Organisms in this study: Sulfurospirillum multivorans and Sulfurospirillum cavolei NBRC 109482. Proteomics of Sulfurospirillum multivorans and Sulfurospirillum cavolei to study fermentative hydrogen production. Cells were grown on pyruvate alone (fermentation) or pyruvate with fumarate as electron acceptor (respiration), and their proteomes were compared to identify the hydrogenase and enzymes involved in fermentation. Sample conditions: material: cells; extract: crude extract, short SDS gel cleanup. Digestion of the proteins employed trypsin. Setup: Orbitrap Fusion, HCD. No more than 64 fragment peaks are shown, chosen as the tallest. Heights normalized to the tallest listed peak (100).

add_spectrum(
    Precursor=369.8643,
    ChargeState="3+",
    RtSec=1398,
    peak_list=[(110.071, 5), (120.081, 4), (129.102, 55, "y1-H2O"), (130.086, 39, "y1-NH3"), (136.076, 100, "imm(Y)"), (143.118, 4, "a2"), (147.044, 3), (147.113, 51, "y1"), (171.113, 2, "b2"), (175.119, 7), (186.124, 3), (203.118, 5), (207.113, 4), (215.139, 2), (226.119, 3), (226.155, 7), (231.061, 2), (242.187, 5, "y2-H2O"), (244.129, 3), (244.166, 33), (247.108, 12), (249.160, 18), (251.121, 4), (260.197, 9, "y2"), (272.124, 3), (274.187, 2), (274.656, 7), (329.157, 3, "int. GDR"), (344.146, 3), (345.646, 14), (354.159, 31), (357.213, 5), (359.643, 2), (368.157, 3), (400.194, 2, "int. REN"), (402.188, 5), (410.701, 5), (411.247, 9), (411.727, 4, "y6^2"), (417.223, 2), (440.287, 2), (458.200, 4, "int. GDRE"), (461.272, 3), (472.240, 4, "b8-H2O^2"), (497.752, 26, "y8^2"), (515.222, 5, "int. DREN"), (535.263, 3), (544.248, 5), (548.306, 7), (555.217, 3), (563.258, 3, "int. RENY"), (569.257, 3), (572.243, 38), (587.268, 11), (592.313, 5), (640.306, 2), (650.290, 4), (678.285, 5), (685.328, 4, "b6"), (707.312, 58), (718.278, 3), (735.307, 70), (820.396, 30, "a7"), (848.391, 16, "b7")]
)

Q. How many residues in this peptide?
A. Residues: 9.

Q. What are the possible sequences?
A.
1. LGDRENYIK - 0.99